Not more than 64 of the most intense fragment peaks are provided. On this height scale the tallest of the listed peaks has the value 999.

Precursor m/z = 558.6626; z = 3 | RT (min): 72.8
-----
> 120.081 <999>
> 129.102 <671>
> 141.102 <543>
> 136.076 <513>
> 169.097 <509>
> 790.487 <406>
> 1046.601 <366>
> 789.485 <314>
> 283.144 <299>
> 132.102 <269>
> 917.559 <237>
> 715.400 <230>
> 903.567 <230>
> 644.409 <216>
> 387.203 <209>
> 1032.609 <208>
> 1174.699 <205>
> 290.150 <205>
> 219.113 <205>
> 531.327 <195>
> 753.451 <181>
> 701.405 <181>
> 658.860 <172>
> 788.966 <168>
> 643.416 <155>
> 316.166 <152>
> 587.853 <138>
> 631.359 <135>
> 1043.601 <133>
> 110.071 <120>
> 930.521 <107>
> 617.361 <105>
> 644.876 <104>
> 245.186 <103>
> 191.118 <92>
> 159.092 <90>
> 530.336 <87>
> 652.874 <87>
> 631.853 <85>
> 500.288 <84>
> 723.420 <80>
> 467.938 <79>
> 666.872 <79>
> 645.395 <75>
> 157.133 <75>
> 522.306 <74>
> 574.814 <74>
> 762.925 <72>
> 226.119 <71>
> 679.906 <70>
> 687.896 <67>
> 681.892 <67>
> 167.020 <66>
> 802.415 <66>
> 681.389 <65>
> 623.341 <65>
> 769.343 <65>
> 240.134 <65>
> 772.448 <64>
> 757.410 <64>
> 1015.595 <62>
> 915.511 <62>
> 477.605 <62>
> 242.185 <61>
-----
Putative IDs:
  PAFAIKEQGFRAIII (99%)
PTMs: none; Elemental formula: C80H128N20O19; Monoisotopic mass: 1672.9665 Da; Precursor error: -0.3 ppm; Bonds covered: 11 of 14; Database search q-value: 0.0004; Protein: GMP synthase [glutamine-hydrolyzing] (GMPS, P49915); Protein's organism: Homo sapiens; Measured neutral mass: 1672.966 Da; Order not fixed by the main ion series: Q8-R11
Annotation: 132.102 y1 +I; 245.186 y2 +I; 917.559 y8; 1046.601 y9 +E; 1174.699 y10 +K; 587.853 y10++; 679.906 y12++ +AI; 753.451 y13++ +F; 788.966 y14++ +A; 169.097 b2 +PA; 316.166 b3 +F; 387.203 b4 +A; 500.288 b5 +I; 623.341 b11++; 658.860 b12++ +A; 715.400 b13++ +I; 141.102 a2; 191.118 AF-CO internal; 219.113 AF internal; 242.185 IK internal; 290.150 AFA internal; 120.081 F immonium
Likely also present: FYSNKEIFLRELI [z=3] - 643.416 y5; 790.487 y6; 903.567 y7; 1032.609 y8

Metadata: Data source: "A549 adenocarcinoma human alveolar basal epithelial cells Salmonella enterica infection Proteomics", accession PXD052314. The study's record names Escherichia coli and Homo sapiens. Conditions of this sample: strain: A549; material: cells. There was no protease digestion in this experiment. Acquisition details: instrument Orbitrap Exploris 480, fragmentation HCD.